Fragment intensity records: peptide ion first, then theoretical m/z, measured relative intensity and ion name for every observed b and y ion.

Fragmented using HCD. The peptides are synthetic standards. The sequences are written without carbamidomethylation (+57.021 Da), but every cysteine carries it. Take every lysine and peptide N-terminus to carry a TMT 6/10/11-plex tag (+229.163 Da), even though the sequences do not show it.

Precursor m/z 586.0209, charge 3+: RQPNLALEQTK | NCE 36
455.2770; 100 [b6 2+]
477.3234; 70 [y2]
576.3403; 63 [b8 2+]
734.4246; 63 [y4]
605.3820; 60 [y3]
511.8191; 50 [b7 2+]
376.2757; 47 [y1]
419.7585; 43 [b5 2+]
847.5087; 37 [y5]
363.2164; 33 [b4 2+]
640.3696; 27 [b9 2+]
909.5468; 23 [b6]
918.5458; 17 [y6]
257.6686; 10 [b2 2+]
386.2713; 10 [b1]
725.4256; 10 [b4]
838.5096; 10 [b5]
1022.6309; 10 [b7]
1151.6735; 10 [b8]
690.8935; 7 [b10 2+]
193.6393; 3 [b1 2+]
514.3299; 3 [b2]
1242.7255; 3 [y9]

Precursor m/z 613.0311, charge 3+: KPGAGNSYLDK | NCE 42
376.2757; 100 [y1]
492.3055; 55 [b6 2+]
587.4281; 52 [b1]
491.3027; 49 [y2]
604.3867; 44 [y3]
535.8216; 40 [b7 2+]
294.2177; 28 [b1 2+]
1250.6578; 21 [y10]
767.4501; 15 [y4]
617.3532; 14 [b8 2+]
435.2841; 12 [b5 2+]
854.4821; 12 [y5]
371.2548; 11 [b3 2+]
406.7733; 11 [b4 2+]
731.4088; 9 [b10 2+]
625.8326; 7 [y10 2+]
1025.5465; 6 [y7]
673.8953; 4 [b9 2+]
983.6038; 4 [b6]
1070.6359; 4 [b7]
812.5394; 3 [b4]
968.5250; 3 [y6]
1153.6051; 3 [y9]
342.7441; 2 [b2 2+]
741.5023; 2 [b3]
869.5609; 2 [b5]

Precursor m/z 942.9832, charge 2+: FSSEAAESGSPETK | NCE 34
703.4188; 100 [y4]
934.5043; 90 [y7]
477.3234; 72 [y2]
377.2386; 68 [b1]
376.2757; 64 [y1]
680.3453; 60 [b4]
951.4621; 49 [b7]
751.3824; 48 [b5]
822.4195; 38 [b6]
464.2707; 34 [b2]
847.4723; 28 [y6]
1182.5476; 25 [b10]
551.3027; 23 [b3]
1063.5469; 18 [y8]
1134.5840; 18 [y9]
790.4508; 16 [y5]
1205.6211; 16 [y10]
1038.4941; 14 [b8]
1095.5156; 10 [b9]
606.3660; 4 [y3]
1408.6429; 4 [b12]
1508.7278; 4 [y13]
1334.6637; 3 [y11]
1509.6907; 3 [b13]

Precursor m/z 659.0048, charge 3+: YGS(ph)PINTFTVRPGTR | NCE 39
175.1190; 100 [y1]
430.2408; 76 [y4]
679.8806; 58 [y12 2+]
393.2336; 28 [b1]
450.2550; 25 [b2]
574.8122; 16 [y10 2+]
631.3542; 11 [y11 2+]
467.2669; 10 [y8 2+]
517.7907; 9 [y9 2+]
393.7327; 8 [y7 2+]
343.2088; 7 [y6 2+]
786.4581; 7 [y7]
827.3902; 5 [b5]
276.1666; 4 [y2]
293.6746; 4 [y5 2+]
333.1881; 4 [y3]
586.3420; 4 [y5]
617.2534; 4 [b3]

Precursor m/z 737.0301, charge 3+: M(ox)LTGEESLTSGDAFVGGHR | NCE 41
175.1190; 100 [y1]
743.3947; 90 [y7]
426.2208; 74 [y4]
591.3373; 60 [b3]
777.4014; 60 [b5]
906.4440; 59 [b6]
525.2892; 53 [y5]
648.3588; 52 [b4]
1002.4752; 52 [y10]
915.4431; 50 [y9]
1103.5228; 50 [y11]
672.3576; 45 [y6]
993.4760; 40 [b7]
377.2056; 32 [b1]
490.2897; 29 [b2]
858.4217; 15 [y8]
312.1779; 11 [y2]
369.1993; 11 [y3]

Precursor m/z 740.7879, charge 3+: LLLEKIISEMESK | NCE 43
343.2543; 100 [b1]
456.3383; 80 [b2]
528.3651; 75 [b5 2+]
939.4655; 63 [y6]
463.3078; 62 [y2]
698.4650; 54 [b4]
569.4224; 45 [b3]
584.9071; 41 [b6 2+]
1052.5496; 39 [y7]
376.2757; 36 [y1]
723.3909; 34 [y4]
592.3503; 28 [y3]
749.4865; 23 [b9 2+]
1165.6335; 21 [y8]
641.4492; 18 [b7 2+]
852.4334; 17 [y5]
684.9651; 15 [b8 2+]
1055.7229; 12 [b5]
761.9494; 11 [y9 2+]
883.0127; 11 [y11 2+]
1168.8070; 9 [b6]
815.0067; 7 [b10 2+]
879.5280; 7 [b11 2+]
470.2364; 4 [y6 2+]
1281.8910; 4 [b7]

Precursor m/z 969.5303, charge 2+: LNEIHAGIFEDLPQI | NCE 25
357.2133; 100 [y3]
791.4274; 59 [b12 2+]
734.8853; 42 [b11 2+]
903.9830; 15 [b14 2+]
470.2973; 10 [y4]
1581.8474; 10 [b12]
836.4828; 8 [b5]
839.9537; 8 [b13 2+]
677.3718; 7 [b10 2+]
699.4238; 7 [b4]
1077.6254; 7 [b8]
1468.7633; 5 [b11]
586.3398; 4 [b3]
907.5199; 4 [b6]
260.1605; 3 [y2]
482.7743; 3 [b7 2+]
539.3163; 3 [b8 2+]
612.8505; 3 [b9 2+]
861.4352; 3 [y7]
964.5413; 3 [b7]
1353.7365; 3 [b10]
1224.6938; 1 [b9]

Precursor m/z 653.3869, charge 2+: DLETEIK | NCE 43
345.1971; 100 [b1]
376.2757; 44 [y1]
587.3238; 30 [b3]
489.3598; 22 [y2]
817.4141; 22 [b5]
458.2812; 20 [b2]
688.3715; 13 [b4]
719.4501; 9 [y4]
618.4024; 7 [y3]
930.4982; 4 [b6]
961.5767; 4 [y6]
848.4927; 3 [y5]

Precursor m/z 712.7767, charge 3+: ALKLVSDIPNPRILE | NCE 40
593.3840; 100 [b7 2+]
951.5622; 29 [y8]
442.8203; 23 [b4 2+]
386.2783; 22 [b3 2+]
838.4781; 21 [y7]
649.9260; 19 [b8 2+]
301.2073; 14 [b1]
492.3545; 14 [b5 2+]
627.3824; 12 [y5]
414.2914; 9 [b2]
755.4739; 8 [b10 2+]
1153.6212; 8 [y10]
535.8705; 4 [b6 2+]
1252.6896; 4 [y11]
261.1445; 3 [y2]
741.4254; 3 [y6]
1066.5891; 3 [y9]
1185.7607; 3 [b7]
1365.7737; 3 [y12]
148.0604; 2 [y1]
698.4524; 2 [b9 2+]
771.5493; 2 [b3]
804.0002; 2 [b11 2+]
862.0194; 2 [y13 2+]
918.5615; 2 [y14 2+]
884.6334; 1 [b4]

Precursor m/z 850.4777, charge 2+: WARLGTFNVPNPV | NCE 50
215.1390; 100 [y2]
416.2495; 42 [b1]
487.2866; 28 [b2]
588.3298; 12 [b8 2+]
643.3878; 8 [b3]
1175.6523; 7 [b8]
531.3083; 5 [b7 2+]
457.7741; 4 [b6 2+]
329.1819; 3 [y3]
1061.6094; 3 [b7]
743.4119; 2 [b11 2+]
914.5410; 2 [b6]
118.0863; 1 [y1]

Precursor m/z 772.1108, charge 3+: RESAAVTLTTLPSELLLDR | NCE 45
942.5255; 100 [y8]
175.1190; 96 [y1]
472.7718; 76 [b7 2+]
744.4202; 57 [b5]
372.7137; 51 [b5 2+]
422.2479; 50 [b6 2+]
944.5363; 40 [b7]
845.4727; 38 [y7]
629.3981; 31 [y5]
843.4886; 31 [b6]
900.5093; 24 [y17 2+]
529.3138; 23 [b8 2+]
516.3140; 17 [y4]
386.2713; 16 [b1]
673.3831; 16 [b4]
337.1952; 14 [b4 2+]
515.3139; 13 [b2]
758.4407; 13 [y6]
1156.6572; 12 [y10]
290.1459; 10 [y2]
403.2299; 10 [y3]
1055.6095; 10 [y9]
1257.7048; 10 [y11]
1057.6204; 9 [b8]
579.8376; 8 [b9 2+]
301.6766; 6 [b3 2+]
1259.7157; 4 [b10]
258.1606; 3 [b2 2+]
1158.6680; 3 [b9]
602.3459; 2 [b3]
1370.7889; 2 [y12]
202.1186; 1 [y3 2+]

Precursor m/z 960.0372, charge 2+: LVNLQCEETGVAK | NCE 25
442.3227; 100 [b2]
447.3128; 88 [y2]
343.2543; 84 [b1]
376.2757; 84 [y1]
669.4497; 69 [b4]
797.5082; 63 [b5]
556.3656; 61 [b3]
1122.5663; 61 [y8]
1477.7518; 56 [y11]
704.4504; 52 [y5]
1250.6249; 48 [y9]
603.4027; 42 [y4]
833.4930; 37 [y6]
1472.7616; 37 [b11]
1215.6241; 36 [b8]
1576.8202; 35 [y12]
1543.7987; 31 [b12]
1086.5815; 29 [b7]
1363.7089; 26 [y10]
962.5356; 25 [y7]
1316.6718; 20 [b9]
957.5389; 18 [b6]
1373.6932; 15 [b10]
546.3813; 10 [y3]
788.9138; 5 [y12 2+]

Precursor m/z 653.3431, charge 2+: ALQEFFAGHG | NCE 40
213.0982; 100 [y2]
671.3926; 97 [b4]
818.4610; 53 [b5]
414.2914; 45 [b2]
542.3500; 45 [b3]
301.2073; 42 [b1]
270.1197; 35 [y3]
965.5294; 22 [b6]
341.1568; 15 [y4]
1036.5665; 12 [b7]
1093.5880; 8 [b8]
488.2252; 5 [y5]
635.2936; 2 [y6]